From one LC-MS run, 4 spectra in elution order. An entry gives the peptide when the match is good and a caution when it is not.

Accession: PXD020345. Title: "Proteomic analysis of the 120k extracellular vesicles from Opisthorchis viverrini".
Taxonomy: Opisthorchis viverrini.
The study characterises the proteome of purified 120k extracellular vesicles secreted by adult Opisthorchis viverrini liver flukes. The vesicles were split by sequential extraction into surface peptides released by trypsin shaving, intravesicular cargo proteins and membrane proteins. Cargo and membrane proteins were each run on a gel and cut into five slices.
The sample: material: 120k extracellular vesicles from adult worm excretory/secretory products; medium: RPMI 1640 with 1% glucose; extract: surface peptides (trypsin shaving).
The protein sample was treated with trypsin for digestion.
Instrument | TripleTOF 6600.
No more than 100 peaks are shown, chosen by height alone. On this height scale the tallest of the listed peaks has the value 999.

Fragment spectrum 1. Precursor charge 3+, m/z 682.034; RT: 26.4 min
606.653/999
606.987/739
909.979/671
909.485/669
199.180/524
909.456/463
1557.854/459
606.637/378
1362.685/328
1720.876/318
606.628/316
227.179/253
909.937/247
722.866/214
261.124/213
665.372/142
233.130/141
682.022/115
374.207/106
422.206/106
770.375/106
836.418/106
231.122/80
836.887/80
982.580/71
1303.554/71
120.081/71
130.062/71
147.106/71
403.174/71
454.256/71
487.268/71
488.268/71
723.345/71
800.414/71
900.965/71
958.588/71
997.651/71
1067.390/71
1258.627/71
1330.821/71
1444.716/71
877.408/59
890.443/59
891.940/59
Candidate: LLPYLDAGPENTEDKLKK
P(correct): 60%
Annotated peaks: 488.268 -> y8²⁺, 1444.716 -> y13, 722.866 -> y13²⁺, 1720.876 -> y15, 909.456 -> y16²⁺, 227.179 -> b2, 900.965 -> y16-NH3²⁺, 199.180 -> a2, 374.207 -> internal LPY

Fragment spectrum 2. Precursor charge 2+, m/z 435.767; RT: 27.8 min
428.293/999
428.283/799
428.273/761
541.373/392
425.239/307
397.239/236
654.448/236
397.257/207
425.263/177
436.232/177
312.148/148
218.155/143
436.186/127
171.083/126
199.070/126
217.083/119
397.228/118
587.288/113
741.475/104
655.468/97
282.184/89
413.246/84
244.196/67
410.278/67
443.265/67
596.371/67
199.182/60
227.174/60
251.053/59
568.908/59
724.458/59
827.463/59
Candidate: ESLLPLAK
P(correct): 99%
PTMs: none | Formula: C40H71N9O12 | Calculated monoisotopic mass: 869.5222 Da | Source protein: UTP--glucose-1-phosphate uridylyltransferase (T265_09173, A0A075A5U2) | Organism: Opisthorchis viverrini
Annotated peaks: 428.283 -> y4, 541.373 -> y5, 654.448 -> y6, 741.475 -> y7, 217.083 -> b2, 724.458 -> y7-NH3, 199.070 -> b2-H2O, 312.148 -> b3-H2O, 425.239 -> b4-H2O

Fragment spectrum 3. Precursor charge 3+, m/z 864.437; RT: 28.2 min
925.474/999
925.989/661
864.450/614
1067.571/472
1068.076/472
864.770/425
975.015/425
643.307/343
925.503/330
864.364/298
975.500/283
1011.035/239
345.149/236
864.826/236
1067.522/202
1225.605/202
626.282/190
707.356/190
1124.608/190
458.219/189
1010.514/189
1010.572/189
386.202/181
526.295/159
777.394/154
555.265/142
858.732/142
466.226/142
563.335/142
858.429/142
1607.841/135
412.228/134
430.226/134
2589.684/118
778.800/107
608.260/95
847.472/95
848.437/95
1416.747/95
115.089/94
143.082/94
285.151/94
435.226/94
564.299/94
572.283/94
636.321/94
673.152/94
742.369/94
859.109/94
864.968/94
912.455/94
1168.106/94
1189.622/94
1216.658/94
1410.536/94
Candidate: AADSLNAVPSLHKLDFEEQHLEK
P(correct): 90%
PTMs: none | Formula: C114H179N31O38 | Calculated monoisotopic mass: 2590.3027 Da
Annotated peaks: 526.295 -> y4, 912.455 -> y7, 925.474 -> y15²⁺, 975.015 -> y16²⁺, 1010.514 -> y17²⁺, 1067.571 -> y18²⁺, 143.082 -> b2, 458.219 -> b5, 643.307 -> b7, 742.369 -> b8, 626.282 -> b7-NH3, 115.089 -> a2, 858.429 -> p-H2O³⁺, 386.202 -> internal SLNA, 1068.076 -> y18²⁺ 13C

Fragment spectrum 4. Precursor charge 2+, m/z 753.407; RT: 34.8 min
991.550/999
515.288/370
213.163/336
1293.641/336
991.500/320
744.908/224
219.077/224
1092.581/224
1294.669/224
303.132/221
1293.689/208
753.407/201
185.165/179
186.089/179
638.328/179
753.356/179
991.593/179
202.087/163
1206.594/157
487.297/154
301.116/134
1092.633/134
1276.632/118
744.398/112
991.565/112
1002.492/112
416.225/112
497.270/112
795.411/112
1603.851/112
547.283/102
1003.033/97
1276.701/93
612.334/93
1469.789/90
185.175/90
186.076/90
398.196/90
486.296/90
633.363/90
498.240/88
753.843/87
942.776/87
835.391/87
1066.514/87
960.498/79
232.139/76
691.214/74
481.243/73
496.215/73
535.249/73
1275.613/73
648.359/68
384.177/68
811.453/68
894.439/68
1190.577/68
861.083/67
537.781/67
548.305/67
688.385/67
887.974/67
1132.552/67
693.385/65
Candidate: LVSNTPVFTAMLGR
P(correct): 99%
PTMs: none | Formula: C67H112N18O19S | Calculated monoisotopic mass: 1504.8072 Da
Annotated peaks: 232.139 -> y2, 648.359 -> y6, 795.411 -> y7, 991.550 -> y9, 1092.581 -> y10, 1293.641 -> y12, 213.163 -> b2, 515.288 -> b5, 612.334 -> b6, 537.781 -> y10-H2O²⁺, 1276.632 -> y12-NH3, 638.328 -> y12-H2O²⁺, 497.270 -> b5-H2O, 693.385 -> b7-H2O, 185.165 -> a2, 744.398 -> p-H2O²⁺, 744.908 -> p-NH3²⁺, 753.407 -> p²⁺, 303.132 -> internal SNT